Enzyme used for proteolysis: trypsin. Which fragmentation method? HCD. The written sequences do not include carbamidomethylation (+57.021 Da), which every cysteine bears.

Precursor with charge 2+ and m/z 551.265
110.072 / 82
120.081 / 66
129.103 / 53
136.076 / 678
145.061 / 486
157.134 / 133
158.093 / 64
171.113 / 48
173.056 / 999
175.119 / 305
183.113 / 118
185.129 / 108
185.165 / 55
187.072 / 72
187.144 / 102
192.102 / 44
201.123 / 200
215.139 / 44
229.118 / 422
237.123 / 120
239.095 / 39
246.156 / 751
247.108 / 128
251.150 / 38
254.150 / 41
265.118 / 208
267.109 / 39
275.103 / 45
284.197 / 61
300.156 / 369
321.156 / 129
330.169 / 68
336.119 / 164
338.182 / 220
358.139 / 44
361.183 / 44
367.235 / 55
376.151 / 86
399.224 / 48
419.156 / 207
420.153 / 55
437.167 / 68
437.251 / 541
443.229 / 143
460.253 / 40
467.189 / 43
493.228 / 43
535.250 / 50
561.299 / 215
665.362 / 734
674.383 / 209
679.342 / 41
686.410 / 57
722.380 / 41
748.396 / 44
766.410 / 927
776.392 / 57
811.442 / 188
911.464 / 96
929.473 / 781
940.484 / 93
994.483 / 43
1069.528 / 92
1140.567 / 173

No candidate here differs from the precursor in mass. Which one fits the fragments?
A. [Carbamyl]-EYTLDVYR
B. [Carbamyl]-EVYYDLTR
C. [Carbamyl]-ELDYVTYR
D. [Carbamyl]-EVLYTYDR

Option: A; peptide: [Carbamyl]-EYTLDVYR. Matched b and y ion counts: 9 for A, 3 for B, 4 for C and 3 for D.

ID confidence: near certain
Explained peaks: imm(Y) 136.076; a1 145.061; y1-NH3 158.093; b1 173.056; y1 175.119; TL-CO internal 187.144; LD-CO internal 201.123; TL internal 215.139; LD internal 229.118; YT-CO internal 237.123; YT-H2O internal 247.108; YT internal 265.118; y2-NH3 321.156; TLD internal 330.169; b2 336.119; y2 338.182; b3-H2O 419.156; b3 437.167; y3 437.251; YTLD internal 493.228; y4-NH3 535.250; y5 665.362; y6-H2O 748.396; y6 766.410; y7-H2O 911.464; y7 929.473